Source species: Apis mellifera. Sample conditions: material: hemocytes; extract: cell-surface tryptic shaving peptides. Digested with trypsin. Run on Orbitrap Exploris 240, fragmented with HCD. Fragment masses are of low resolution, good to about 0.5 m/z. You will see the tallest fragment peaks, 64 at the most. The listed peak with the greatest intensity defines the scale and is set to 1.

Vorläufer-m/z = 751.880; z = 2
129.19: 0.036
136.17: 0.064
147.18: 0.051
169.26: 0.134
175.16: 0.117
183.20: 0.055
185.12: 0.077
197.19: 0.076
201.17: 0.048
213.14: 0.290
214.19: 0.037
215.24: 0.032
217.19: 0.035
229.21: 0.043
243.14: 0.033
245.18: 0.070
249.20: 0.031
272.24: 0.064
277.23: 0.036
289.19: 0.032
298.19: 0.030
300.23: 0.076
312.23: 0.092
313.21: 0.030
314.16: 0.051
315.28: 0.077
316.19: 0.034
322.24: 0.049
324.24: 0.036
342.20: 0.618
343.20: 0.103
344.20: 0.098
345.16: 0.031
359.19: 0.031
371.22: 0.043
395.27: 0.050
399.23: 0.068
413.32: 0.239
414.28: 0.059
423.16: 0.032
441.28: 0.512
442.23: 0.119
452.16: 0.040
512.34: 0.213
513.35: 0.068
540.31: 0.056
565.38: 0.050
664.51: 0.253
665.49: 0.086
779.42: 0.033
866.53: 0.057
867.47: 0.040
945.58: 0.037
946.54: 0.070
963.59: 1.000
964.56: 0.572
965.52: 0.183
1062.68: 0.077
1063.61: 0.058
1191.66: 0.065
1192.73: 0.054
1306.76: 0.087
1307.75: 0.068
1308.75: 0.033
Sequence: VPDEVPSDVLYNR
Match confidence: high
PTMs: none; Molecular formula: C66H103N17O23; Calculated monoisotopic mass: 1501.7413 Da; Intensity explained: 62%; Protein: Hexamerin 70b (Hex70b, Q6J4Q1); Residues: 566-578; Species: Apis mellifera; Neutral mass: 1501.745 Da; Peptide ends: one end was not made by the enzyme; Residues the ladder does not order: V1-P2
Labelled peaks: 175.16 is y1, 289.19 is y2, 452.16 is y3, 565.38 is y4, 664.51 is y5, 779.42 is y6, 866.53 is y7, 963.59 is y8, 1062.68 is y9, 1191.66 is y10, 1306.76 is y11, 197.19 is b2, 312.23 is b3, 441.28 is b4, 540.31 is b5, 272.24 is y2-NH3, 945.58 is y8-H2O, 946.54 is y8-NH3, 169.26 is a2, 413.32 is a4, 512.34 is a5, 136.17 is Imm-Y, 442.23 is b4+i, 665.49 is y5+i, 867.47 is y7+i, 964.56 is y8+i, 1063.61 is y9+i, 1192.73 is y10+i, 1307.75 is y11+i